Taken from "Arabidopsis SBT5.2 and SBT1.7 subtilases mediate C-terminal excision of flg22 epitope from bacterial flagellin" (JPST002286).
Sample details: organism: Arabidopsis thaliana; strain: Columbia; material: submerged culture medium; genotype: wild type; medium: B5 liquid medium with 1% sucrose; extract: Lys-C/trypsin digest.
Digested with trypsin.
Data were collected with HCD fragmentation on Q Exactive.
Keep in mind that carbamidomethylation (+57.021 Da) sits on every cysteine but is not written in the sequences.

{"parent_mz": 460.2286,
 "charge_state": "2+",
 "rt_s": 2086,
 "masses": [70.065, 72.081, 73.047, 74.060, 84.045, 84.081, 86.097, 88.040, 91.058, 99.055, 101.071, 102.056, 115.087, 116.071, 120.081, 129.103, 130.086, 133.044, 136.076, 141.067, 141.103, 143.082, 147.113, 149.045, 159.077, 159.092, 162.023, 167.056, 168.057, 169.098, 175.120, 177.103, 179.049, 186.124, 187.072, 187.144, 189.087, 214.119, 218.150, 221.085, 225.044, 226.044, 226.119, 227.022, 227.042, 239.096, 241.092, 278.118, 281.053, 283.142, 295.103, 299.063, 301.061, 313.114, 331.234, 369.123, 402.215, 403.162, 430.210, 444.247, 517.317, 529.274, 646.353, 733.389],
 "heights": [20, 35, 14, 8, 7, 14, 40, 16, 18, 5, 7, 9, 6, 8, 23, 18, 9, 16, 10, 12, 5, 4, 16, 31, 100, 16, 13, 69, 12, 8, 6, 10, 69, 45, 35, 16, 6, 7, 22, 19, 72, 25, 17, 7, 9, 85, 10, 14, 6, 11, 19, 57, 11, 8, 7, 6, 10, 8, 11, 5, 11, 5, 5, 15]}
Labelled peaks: 147.113 -> y1+; 218.150 -> y2+; 331.234 -> y3+; 517.317 -> y4+; 646.353 -> y5+; 733.389 -> y6+; 187.072 -> b2+; 129.103 -> y1-H2O+; 130.086 -> y1-NH3+; 88.040 -> a1+; 159.077 -> a2+; 403.162 -> SEW internal; 84.045 -> imm E-H2O; 84.081 -> imm K-NH3; 86.097 -> imm L/I; 102.056 -> imm E; 159.092 -> imm W
First choice: DASEWLAK
Posterior probability: 0.99
Lower-ranked matches: none close
PTMs: none
Monoisotopic mass: 918.4447 Da
Mass error: -2.2 ppm
Matched intensity: 28%
Bonds covered: 6 of 7
Residues whose order the peaks leave open: D1-A2